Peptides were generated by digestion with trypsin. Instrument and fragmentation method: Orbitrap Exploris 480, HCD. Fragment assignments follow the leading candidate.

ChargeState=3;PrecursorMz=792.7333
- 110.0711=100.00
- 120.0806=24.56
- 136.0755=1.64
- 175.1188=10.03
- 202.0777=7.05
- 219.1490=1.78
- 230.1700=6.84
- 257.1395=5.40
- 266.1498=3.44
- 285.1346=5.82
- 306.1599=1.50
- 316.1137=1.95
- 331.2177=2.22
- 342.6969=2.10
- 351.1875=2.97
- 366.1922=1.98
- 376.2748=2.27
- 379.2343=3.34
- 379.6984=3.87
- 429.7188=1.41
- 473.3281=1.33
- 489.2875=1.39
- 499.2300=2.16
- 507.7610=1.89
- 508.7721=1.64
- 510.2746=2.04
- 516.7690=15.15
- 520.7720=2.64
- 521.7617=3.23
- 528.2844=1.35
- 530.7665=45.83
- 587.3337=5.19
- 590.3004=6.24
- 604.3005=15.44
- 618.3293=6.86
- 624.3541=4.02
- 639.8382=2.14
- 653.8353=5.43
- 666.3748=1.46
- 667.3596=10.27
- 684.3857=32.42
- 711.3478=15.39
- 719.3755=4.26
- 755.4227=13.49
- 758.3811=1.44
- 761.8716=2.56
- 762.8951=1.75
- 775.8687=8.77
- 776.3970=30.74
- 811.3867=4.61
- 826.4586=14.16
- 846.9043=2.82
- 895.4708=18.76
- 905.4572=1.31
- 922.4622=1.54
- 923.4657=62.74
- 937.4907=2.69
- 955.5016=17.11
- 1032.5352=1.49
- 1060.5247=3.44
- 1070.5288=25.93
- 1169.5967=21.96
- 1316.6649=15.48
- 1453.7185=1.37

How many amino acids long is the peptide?
It has 20 residues.

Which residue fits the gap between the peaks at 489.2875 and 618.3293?
The two peaks differ by 129.0418; this matches glutamate (E), residue mass 129.0426.

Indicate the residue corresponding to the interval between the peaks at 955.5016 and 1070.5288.
The distance between the peaks is 115.0272, which fits the residue mass of aspartate (D), 115.0269.

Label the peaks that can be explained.
- 110.0711: immonium H
- 120.0806: immonium F
- 175.1188: y1
- 230.1700: tag ion
- 257.1395: int. FH-CO
- 266.1498: int. APP
- 285.1346: int. FH
- 306.1599: y2
- 316.1137: int. DEA
- 331.2177: b1
- 342.6969: y6²⁺
- 379.2343: int. PPAL
- 489.2875: b3
- 499.2300: int. HFVD
- 510.2746: int. PPALM
- 521.7617: b8-H2O²⁺
- 530.7665: b8²⁺
- 587.3337: y5
- 604.3005: b9²⁺
- 618.3293: b4
- 653.8353: b10²⁺
- 667.3596: y6-NH3
- 684.3857: y6
- 711.3478: b11²⁺
- 719.3755: b5
- 755.4227: y7
- 758.3811: b6-H2O
- 775.8687: b12²⁺
- 776.3970: b6
- 811.3867: b13²⁺
- 826.4586: y8
- 846.9043: b14²⁺
- 895.4708: a7
- 905.4572: b7-H2O
- 923.4657: b7
- 937.4907: y9-H2O
- 955.5016: y9
- 1032.5352: a8
- 1060.5247: b8
- 1070.5288: y10
- 1169.5967: y11
- 1316.6649: y12
- 1453.7185: y13

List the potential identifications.
[TMT6plex]-TTGETGFHFVDEAAPPALMR (confidence 0.99)

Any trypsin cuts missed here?
None.

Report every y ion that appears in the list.
y1, y2, y5, y6, y7, y8, y9, y10, y11, y12 and y13.

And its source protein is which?
Radical SAM protein (AOB46_12675, A0A0N1KRM5, Chryseobacterium indologenes), residues 391 to 410 (shared; other genes: 4).